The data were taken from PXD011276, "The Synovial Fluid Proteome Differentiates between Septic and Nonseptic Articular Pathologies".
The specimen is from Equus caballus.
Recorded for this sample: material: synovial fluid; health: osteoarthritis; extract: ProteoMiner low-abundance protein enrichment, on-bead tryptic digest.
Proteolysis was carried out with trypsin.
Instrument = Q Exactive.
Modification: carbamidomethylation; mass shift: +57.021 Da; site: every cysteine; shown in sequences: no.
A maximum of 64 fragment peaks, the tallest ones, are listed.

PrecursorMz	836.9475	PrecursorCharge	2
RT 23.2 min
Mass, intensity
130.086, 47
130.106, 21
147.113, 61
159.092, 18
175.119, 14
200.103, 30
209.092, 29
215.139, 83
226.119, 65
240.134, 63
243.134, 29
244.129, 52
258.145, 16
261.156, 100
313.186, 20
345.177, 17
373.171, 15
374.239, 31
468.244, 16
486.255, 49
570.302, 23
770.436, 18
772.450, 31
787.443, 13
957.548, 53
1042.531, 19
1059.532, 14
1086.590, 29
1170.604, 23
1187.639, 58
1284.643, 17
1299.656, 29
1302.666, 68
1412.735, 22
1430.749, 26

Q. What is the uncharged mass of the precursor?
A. 1671.880 Da. Working: subtract the proton mass 1.00728 from the m/z, then multiply by 2.

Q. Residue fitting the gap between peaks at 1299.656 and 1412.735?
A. Difference 113.079, in line with leucine or isoleucine (L/I) (residue mass 113.084).

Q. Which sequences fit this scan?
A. LEKDTEGLRQELNK, 0.99

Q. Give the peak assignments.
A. 130.086 [y1-NH3] | 147.113 [y1] | 215.139 [a2] | 240.134 [EK-H2O internal] | 243.134 [b2] | 244.129 [y2-NH3] | 258.145 [EK internal] | 261.156 [y2] | 345.177 [KDT internal] | 373.171 [EKD internal] | 374.239 [y3] | 468.244 [b4-H2O] | 486.255 [b4] | 787.443 [y6] | 957.548 [y8] | 1086.590 [y9] | 1170.604 [b10] | 1187.639 [y10] | 1284.643 [y11-H2O] | 1299.656 [b11] | 1302.666 [y11] | 1412.735 [b12] | 1430.749 [y12]

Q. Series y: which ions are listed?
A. y1, y2, y3, y6, y8, y9, y10, y11 and y12.

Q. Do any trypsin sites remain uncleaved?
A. Yes: after K3 and R9 (2 in all).

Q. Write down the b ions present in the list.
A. b2, b4, b10, b11 and b12.